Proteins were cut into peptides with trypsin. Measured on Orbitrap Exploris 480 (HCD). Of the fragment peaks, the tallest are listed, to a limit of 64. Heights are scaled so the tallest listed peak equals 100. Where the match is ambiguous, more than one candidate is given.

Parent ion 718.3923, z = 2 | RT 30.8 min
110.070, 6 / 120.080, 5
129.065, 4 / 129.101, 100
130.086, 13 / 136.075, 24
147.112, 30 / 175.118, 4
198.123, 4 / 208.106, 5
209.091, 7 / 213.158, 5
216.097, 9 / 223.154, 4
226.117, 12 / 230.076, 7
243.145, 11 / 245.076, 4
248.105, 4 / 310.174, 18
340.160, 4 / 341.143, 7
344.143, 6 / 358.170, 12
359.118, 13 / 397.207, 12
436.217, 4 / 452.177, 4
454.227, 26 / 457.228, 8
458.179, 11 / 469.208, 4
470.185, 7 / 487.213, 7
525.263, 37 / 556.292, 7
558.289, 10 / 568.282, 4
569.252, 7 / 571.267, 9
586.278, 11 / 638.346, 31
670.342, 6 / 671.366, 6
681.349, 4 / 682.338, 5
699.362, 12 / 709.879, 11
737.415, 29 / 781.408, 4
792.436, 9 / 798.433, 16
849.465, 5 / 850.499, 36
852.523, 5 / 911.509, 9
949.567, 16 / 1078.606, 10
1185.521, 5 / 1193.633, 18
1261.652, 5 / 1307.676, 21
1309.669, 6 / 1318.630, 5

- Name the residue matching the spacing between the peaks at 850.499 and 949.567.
  The difference is 99.068, which corresponds to valine (V), residue mass 99.068.

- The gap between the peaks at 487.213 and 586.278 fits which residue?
  A residue mass of 99.068, that of valine (V), matches the observed gap of 99.065.

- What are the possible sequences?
  KNDEVIVIAGSYK
How sure: 99%

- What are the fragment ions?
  {"int. AG": 129.065, "y_1-H2O": 129.101, "y_1-NH3": 130.086, "imm(Y)": 136.075, "y_1": 147.112, "int. VI": 213.158, "int. AGS": 216.097, "b_2-NH3": 226.117, "int. ND": 230.076, "b_2": 243.145, "int. DE": 245.076, "y_2": 310.174, "b_3-H2O": 340.160, "b_3-NH3": 341.143, "int. DEV": 344.143, "b_3": 358.170, "int. NDE": 359.118, "y_3": 397.207, "y_4-H2O": 436.217, "y_4": 454.227, "int. DEVI": 457.228, "b_4-NH3": 470.185, "b_4": 487.213, "y_5": 525.263, "a_5": 558.289, "b_5-NH3": 569.252, "b_5": 586.278, "y_6": 638.346, "a_6": 671.366, "b_6-H2O": 681.349, "b_6-NH3": 682.338, "b_6": 699.362, "p-NH3++": 709.879, "y_7": 737.415, "b_7-NH3": 781.408, "b_7": 798.433, "y_8": 850.499, "b_8": 911.509, "y_9": 949.567, "y_10": 1078.606, "y_11": 1193.633, "y_12": 1307.676}

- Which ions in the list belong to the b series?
  b2, b3, b4, b5, b6, b7 and b8.